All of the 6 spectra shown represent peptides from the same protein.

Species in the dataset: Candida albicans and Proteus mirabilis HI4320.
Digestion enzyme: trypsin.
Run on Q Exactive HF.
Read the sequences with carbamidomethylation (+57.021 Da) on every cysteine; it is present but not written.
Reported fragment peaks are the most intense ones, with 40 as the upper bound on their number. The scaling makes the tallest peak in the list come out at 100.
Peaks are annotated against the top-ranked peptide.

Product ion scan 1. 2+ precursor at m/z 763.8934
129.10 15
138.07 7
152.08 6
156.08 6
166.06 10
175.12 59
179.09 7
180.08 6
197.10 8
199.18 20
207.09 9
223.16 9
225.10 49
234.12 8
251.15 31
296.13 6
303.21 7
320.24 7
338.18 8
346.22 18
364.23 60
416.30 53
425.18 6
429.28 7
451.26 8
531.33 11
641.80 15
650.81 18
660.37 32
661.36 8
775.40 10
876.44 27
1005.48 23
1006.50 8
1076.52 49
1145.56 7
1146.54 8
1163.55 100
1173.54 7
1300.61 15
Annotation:
  1163.55 y10
  364.23 b3
  175.12 y1
  416.30 y3
  1076.52 y9
  225.10 internal HS
  660.37 y5
  251.15 internal LH
  876.44 y7
  1005.48 y8
  199.18 a2
  650.81 y11(2+)
  346.22 b3-H2O
  1300.61 y11
  641.80 y11-H2O(2+)
  531.33 y4
  775.40 y6
  207.09 internal HS-H2O
  223.16 internal LH-CO
  197.10 internal HS-CO
  338.18 internal LHS
  451.26 b4
  1146.54 y10-NH3
  303.21 y2
  425.18 internal HSAE
  296.13 internal HSA
Leading candidate: ILHSAETDEDLKR (0.99)

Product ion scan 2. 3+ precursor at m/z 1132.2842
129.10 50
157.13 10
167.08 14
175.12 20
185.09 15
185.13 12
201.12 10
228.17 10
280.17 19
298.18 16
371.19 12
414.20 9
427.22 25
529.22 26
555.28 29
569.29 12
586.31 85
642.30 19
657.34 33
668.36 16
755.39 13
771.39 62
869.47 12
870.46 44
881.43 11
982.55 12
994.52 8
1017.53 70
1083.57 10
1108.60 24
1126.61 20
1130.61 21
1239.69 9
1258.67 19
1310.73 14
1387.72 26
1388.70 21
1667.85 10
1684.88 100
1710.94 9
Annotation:
  1684.88 y15
  586.31 y5
  1017.53 y9
  771.39 y7
  870.46 y8
  657.34 y6
  555.28 internal PSIEQ
  529.22 internal PTNTD
  1387.72 y12
  427.22 y8-NH3(2+)
  1108.60 b11-H2O
  1130.61 y10
  175.12 y1
  1126.61 b11
  280.17 internal VPT-H2O
  1258.67 y11
  668.36 internal PSIEQI
  298.18 internal VPT
  185.09 internal PS
  167.08 internal PS-H2O
  1310.73 b13
  982.55 b9
  569.29 y5-NH3
  185.13 internal IA
  371.19 internal IEQ
  869.47 b8
  1667.85 y15-NH3
  201.12 internal SI
  157.13 internal IA-CO
  228.17 b2
  1239.69 b12
  1710.94 b17
  414.20 internal PTNT
Leading candidate: KVPTNTDILGSIALSSLPSIEQIFVNAPAGWR (0.99)

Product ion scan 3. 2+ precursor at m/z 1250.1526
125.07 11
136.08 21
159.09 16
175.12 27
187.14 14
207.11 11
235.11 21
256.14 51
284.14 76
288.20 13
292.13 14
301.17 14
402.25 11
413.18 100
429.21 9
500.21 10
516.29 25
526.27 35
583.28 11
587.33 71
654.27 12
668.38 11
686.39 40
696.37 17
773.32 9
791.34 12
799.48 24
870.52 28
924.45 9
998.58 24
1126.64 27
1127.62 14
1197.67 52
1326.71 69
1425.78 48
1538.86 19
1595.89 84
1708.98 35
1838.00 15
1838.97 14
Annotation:
  413.18 internal PWE
  1595.89 y15
  284.14 internal PW
  587.33 y5
  1326.71 y12
  1197.67 y11
  256.14 internal PW-CO
  1425.78 y13
  686.39 y6
  1708.98 y16
  526.27 internal PWEL
  870.52 y8
  175.12 y1
  1126.64 y10
  516.29 y4
  799.48 y7
  998.58 y9
  235.11 b2
  136.08 imm. Y
  1538.86 y14
  696.37 internal PWELGL
  159.09 imm. W
  1838.00 y17
  292.13 b3
  288.20 y2
  791.34 b7
  402.25 y3
  207.11 a2
  583.28 internal PWELG
  500.21 internal SPWE
  429.21 internal WEL
  773.32 b7-H2O
Leading candidate: YAGSPWELGLVEAQQALVANNLR (0.99)

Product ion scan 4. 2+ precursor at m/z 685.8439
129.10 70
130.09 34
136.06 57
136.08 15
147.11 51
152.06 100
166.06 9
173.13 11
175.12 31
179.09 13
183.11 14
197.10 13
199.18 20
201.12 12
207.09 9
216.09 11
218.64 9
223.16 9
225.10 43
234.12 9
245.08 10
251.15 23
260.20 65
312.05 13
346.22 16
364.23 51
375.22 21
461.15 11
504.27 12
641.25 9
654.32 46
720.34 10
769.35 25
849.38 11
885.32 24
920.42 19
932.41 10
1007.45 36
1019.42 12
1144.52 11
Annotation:
  129.10 y1-H2O
  260.20 y2
  147.11 y1
  364.23 b3
  1007.45 y9
  130.09 y1-NH3
  375.22 y3
  199.18 a2
  920.42 y8
  346.22 b3-H2O
  504.27 y4
  849.38 y7
  461.15 internal TDED
  1144.52 y10
  720.34 y6
Leading candidate: ILHSAETDEDLK (0.99)

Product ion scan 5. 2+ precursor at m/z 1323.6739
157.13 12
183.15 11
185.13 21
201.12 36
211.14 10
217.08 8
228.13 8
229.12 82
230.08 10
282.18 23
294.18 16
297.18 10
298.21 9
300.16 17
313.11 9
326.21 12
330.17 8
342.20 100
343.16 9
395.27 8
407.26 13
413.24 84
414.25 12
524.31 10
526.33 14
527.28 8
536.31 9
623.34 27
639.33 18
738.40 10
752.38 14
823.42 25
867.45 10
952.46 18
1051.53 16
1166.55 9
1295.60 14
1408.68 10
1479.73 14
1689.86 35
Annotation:
  342.20 b3
  413.24 b4
  229.12 b2
  201.12 a2
  1689.86 y15
  623.34 y5
  823.42 y7
  282.18 internal PIA
  185.13 internal LA
  952.46 y8
  639.33 internal PIAIED
  300.16 internal TTP
  294.18 y2
  1051.53 y9
  1295.60 y11
  752.38 y6
  526.33 b5
  1479.73 y13
  407.26 y3
  157.13 internal LA-CO
  183.15 internal PI-CO
  1408.68 y12
  524.31 internal PIAIE
  230.08 internal ND
  211.14 internal PI
  1166.55 y10
  343.16 internal LND
  536.31 y4
  298.21 internal LLA
  228.13 internal LN
  217.08 internal DT
  330.17 internal SEL
Leading candidate: DLLALNDTTPIAIEDVEAESELFK (0.99)

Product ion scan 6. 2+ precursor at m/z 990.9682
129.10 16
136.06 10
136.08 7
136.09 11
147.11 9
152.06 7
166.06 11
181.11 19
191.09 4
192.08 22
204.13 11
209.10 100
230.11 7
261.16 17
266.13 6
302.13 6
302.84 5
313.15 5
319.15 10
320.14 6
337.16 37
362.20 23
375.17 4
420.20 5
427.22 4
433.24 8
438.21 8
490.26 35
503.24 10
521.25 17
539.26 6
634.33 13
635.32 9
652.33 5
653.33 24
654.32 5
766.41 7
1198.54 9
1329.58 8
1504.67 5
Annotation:
  209.10 b2
  337.16 b3
  490.26 y6
  653.33 y7
  362.20 y4
  181.11 a2
  521.25 b5-H2O
  261.16 y3
  129.10 y1-H2O
  634.33 b6-H2O
  204.13 y2
  319.15 b3-H2O
  1198.54 y12
  147.11 y1
  635.32 b6-NH3
  433.24 y5
  438.21 b4
  1329.58 y13
  766.41 y8
  136.08 imm. Y
  230.11 internal QT
  539.26 b5
  266.13 internal HQ
  320.14 b3-NH3
  420.20 b4-H2O
  652.33 b6
  375.17 internal TCL
  191.09 b2-H2O
Leading candidate: AHQTTIMGNTCLYGATGGK (0.99)

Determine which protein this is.
Glutamate synthase [NADPH] large chain (gltB, B4EXM7, Proteus mirabilis).

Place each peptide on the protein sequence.
KVPTNTDILGSIALSSLPSIEQIFVNAPAGWR (118-149), ILHSAETDEDLK (405-416), ILHSAETDEDLKR (405-417), DLLALNDTTPIAIEDVEAESELFK (832-855), YAGSPWELGLVEAQQALVANNLR (1039-1061), AHQTTIMGNTCLYGATGGK (1318-1336).

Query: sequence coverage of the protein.
7%, that is 111 of 1485 residues.